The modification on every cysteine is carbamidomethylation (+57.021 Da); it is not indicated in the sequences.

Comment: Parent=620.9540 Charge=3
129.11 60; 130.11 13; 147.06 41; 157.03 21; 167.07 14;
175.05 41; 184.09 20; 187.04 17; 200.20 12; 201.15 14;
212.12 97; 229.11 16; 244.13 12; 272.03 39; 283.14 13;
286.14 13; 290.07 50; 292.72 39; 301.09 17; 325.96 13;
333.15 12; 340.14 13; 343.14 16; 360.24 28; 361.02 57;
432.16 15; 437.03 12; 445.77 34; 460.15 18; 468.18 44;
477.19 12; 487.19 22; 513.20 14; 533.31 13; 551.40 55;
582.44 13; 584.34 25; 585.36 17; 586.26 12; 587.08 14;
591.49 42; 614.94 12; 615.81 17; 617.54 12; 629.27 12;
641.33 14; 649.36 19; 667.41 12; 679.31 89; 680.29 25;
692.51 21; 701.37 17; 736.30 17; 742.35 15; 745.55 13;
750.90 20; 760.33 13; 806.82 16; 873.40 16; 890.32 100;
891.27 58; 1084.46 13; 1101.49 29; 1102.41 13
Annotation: 147.06 y1 +K, 468.18 y4 +PSH, 679.31 y6 +PN, 340.14 y6^2, 890.32 y8 +PN, 445.77 y8^2, 1101.49 y10 +PN, 551.40 y10^2, 701.37 y13^2 +EGN, 750.90 y14^2 +V, 175.05 b2 +SS, 290.07 b3 +D, 361.02 b4 +A, 460.15 b5 +V, 760.33 b8 +EGN, 591.49 b12^2, 129.11 y1-H2O, 873.40 y8-NH3, 1084.46 y10-NH3, 157.03 b2-H2O, 272.03 b3-H2O, 343.14 b4-H2O, 477.19 b10-H2O^2, 432.16 a5, 614.94 precursor-H2O^3, 680.29 y6 isotope, 891.27 y8 isotope, 1102.41 y10 isotope
Call: SSDAVEGNPNPNPNPSHK [0.99]
Modified residues: none
Formula: C76H117N25O30
Calculated monoisotopic mass: 1859.8398 Da
Precursor mass error: +0.2 ppm
Intensity explained: 59%
Cleavages seen: 9 of 17
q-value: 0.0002
Taxon: Drosophila melanogaster
Order taken from the database: E6-N8, P9-N10, P11-N12, P13-N14, P15-H17

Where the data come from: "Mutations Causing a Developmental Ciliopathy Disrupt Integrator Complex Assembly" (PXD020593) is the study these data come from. The study covers Drosophila melanogaster and Homo sapiens. Protease used: trypsin. Instrument used: Orbitrap Fusion. Fragment tolerance: 0.5 m/z.